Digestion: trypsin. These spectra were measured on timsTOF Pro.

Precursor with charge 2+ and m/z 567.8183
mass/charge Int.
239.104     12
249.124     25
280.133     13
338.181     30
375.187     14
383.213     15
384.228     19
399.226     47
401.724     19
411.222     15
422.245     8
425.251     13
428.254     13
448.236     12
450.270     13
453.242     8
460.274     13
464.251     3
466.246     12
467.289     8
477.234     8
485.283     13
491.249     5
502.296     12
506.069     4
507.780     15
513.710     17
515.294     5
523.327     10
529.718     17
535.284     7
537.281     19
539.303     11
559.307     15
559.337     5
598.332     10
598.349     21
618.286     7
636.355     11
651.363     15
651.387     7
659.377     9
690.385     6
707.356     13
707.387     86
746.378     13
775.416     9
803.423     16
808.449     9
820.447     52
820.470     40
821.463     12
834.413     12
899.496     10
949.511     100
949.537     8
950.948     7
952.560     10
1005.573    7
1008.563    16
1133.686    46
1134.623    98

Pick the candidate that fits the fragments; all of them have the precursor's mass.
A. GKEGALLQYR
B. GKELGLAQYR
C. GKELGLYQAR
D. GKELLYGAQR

GKELGLAQYR, listed as B. b and y ions matched in the spectrum: 6 for A, 10 for B, 7 for C and 5 for D.

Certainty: confident
Peaks accounted for: 338.181 is y(2) | 466.246 is y(3) | 537.281 is y(4) | 707.387 is y(6) | 820.470 is y(7) | 949.511 is y(8) | 539.303 is y(9)^2 | 428.254 is b(4) | 598.349 is b(6) | 399.226 is b(8)^2 | 411.222 is b(4)-17 | 651.387 is b(7)-18 | 559.307 is prec-17^2 | 1134.623 is prec